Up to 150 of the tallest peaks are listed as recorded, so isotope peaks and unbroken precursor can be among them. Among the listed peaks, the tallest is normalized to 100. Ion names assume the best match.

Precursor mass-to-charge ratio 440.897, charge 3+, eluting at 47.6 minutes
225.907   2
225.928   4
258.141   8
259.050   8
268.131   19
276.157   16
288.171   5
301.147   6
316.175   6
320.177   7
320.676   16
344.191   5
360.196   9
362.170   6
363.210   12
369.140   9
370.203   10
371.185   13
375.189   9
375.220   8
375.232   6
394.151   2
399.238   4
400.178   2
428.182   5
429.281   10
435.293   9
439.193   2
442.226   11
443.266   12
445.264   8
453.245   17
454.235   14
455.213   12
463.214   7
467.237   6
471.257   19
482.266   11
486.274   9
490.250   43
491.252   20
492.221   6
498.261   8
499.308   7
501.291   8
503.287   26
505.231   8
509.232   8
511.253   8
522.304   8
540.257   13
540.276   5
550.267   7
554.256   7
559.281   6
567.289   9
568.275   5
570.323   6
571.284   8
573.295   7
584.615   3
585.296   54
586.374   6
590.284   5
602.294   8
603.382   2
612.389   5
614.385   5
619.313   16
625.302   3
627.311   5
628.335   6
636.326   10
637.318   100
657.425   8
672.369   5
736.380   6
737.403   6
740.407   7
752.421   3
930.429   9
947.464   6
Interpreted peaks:
y2	276.157
b3	301.147
internal-VFD	362.170
y3	375.220
internal-DGIN	400.178
b5-H2O	453.245
b5-NH3	454.235
b5	471.257
y8++	482.266
y4	490.250
y4 iso1	491.252
y10-H2O++	559.281
b6-H2O	567.289
y10++	568.275
b6	585.296
y5-H2O	619.313
y5	637.318
y6	736.380
Candidate: GKDGINVFDVQ[+0.9840]K
Probability correct: 99%
Modifications: deamidation on Q11
Monoisotopic mass: 1319.6721 Da
Observed mass: 1319.669 Da
Stretches of unproven order: G1-K2, Q11-K12

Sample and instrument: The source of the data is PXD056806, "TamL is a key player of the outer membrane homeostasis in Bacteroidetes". Species: Flavobacterium johnsoniae. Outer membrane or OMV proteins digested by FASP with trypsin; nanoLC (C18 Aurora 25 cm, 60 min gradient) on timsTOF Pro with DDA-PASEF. Experimental condition: medium: CYE medium. Digestion protease: trypsin. The mass spectrometer was timsTOF Pro.